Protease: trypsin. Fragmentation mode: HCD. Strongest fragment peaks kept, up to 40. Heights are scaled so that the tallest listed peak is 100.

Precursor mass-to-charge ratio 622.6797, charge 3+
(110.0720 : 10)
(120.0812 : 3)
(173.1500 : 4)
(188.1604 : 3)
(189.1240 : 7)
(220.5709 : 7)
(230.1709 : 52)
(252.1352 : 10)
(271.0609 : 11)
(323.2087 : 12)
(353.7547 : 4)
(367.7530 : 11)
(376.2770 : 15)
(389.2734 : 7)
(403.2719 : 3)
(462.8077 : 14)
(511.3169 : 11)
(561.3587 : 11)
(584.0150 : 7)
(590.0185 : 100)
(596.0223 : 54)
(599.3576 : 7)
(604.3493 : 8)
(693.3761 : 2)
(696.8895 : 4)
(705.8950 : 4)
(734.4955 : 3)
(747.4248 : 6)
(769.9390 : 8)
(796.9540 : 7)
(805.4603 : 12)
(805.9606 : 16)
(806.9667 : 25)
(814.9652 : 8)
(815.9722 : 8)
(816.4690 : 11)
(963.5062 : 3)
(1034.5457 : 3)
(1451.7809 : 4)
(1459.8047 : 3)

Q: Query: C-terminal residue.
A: K, lysine.

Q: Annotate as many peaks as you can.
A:
376.2770,y1 +K[+229.1629]
561.3587,y3 +GQ
747.4248,y5 +GE
734.4955,b2 +[+229.1629]-FK[+229.1629]
367.7530,b2++
403.2719,b3++ +A
963.5062,y7-H3PO4
1034.5457,y8-H3PO4
511.3169,b5-H3PO4++
604.3493,b7-H3PO4++
696.8895,b9-H3PO4++
590.0185,p-H3PO4+++
120.0812,imm F
230.1709,intact tag

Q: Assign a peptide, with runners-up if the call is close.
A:
#1 [+229.1629]-FK[+229.1629]AFS[+79.9663]GEGQK[+229.1629] | very strong

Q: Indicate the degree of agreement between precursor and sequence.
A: That is an error of +6.2 ppm, since the calculated m/z is 622.6758.

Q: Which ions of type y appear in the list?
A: y1, y3 and y5.